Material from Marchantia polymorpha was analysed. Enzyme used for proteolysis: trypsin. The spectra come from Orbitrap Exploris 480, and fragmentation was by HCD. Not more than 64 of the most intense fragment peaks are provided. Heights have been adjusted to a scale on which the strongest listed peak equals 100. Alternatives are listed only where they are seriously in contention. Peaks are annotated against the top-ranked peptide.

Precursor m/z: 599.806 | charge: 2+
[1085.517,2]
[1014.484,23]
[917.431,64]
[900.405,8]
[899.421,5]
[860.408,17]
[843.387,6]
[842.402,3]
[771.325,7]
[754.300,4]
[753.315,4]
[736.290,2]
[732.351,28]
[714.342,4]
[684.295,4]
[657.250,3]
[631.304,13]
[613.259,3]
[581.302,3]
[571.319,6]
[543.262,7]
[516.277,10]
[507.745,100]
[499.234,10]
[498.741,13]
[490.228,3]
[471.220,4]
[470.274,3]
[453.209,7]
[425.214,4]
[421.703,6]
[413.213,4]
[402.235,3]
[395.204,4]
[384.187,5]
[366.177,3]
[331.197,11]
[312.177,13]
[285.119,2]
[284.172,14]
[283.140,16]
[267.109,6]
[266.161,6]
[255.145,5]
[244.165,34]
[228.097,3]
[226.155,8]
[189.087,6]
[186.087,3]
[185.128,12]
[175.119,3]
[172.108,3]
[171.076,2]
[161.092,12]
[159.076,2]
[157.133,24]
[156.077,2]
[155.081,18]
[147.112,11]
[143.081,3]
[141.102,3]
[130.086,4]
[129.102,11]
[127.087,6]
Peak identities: y1 +K = 147.112, y2 +P = 244.165, y3 +S = 331.197, y4 +A = 402.235, y5 +N = 516.277, y6 +D = 631.304, y7 +T = 732.351, y8 +Q = 860.408, y9 +G = 917.431, y10 +P = 1014.484, y10^2 = 507.745, y11 +A = 1085.517, y11^2 = 543.262, b2 +IA = 185.128, y1-H2O = 129.102, y1-NH3 = 130.086, y2-H2O = 226.155, y7-H2O = 714.342, y8-H2O = 842.402, y8-NH3 = 843.387, y8-H2O^2 = 421.703, y9-H2O = 899.421, y9-NH3 = 900.405, y10-H2O^2 = 498.741, y10-NH3^2 = 499.234, a2 = 157.133, int PG-CO = 127.087, int PG = 155.081, int AS = 159.076, int GQ = 186.087, int PGQ = 283.140, int PGQT = 384.187, int PGQTDN = 613.259
Potential peptides:
* IAPGQTDNASPK (prob. 99%)
Modifications: none; Molecular formula: C50H83N15O19; Cleavages seen: 11 of 11; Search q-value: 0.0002; Measured neutral mass: 1197.597 Da; Residues whose order the peaks leave open: none